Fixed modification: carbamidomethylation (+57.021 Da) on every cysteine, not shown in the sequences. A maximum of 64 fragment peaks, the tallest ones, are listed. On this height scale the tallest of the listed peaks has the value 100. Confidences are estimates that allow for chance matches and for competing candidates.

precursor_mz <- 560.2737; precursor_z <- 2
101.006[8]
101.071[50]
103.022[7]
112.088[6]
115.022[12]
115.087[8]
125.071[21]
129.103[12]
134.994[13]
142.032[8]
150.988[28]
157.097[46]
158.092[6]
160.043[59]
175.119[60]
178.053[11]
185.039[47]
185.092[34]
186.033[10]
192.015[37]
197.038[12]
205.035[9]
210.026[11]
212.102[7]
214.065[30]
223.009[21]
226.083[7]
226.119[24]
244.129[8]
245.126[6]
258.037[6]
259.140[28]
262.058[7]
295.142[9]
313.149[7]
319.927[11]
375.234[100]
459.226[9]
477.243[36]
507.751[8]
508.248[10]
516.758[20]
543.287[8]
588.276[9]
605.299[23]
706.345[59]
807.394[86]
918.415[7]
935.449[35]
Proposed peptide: SPQTTQSGASR (prob. 99%)
PTMs: none; Chemical formula: C43H74N16O19; Precursor mass error: +1.1 ppm; Bonds covered: 7 of 10; Taxon: Mus musculus
Marked peaks:
175.119  y1 +R
477.243  y5
605.299  y6 +Q
706.345  y7 +T
807.394  y8 +T
935.449  y9 +Q
516.758  y10^2 +P
185.092  b2 +SP
313.149  b3 +Q
158.092  y1-NH3
245.126  y2-NH3
459.226  y5-H2O
588.276  y6-NH3
918.415  y9-NH3
507.751  y10-H2O^2
508.248  y10-NH3^2
295.142  b3-H2O
157.097  a2
226.119  internal-PQ
101.071  imm(Q)
112.088  imm(R-NH3)

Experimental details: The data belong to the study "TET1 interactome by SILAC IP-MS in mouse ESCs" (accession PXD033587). This one is from Mus musculus. Conditions of this sample: material: embryonic stem cells; silac mix: Tet1 FLAG IP (light) vs empty vector IP (heavy). Proteins were subjected to digestion with trypsin. Mass spectrometer LTQ Orbitrap Velos, fragmentation HCD.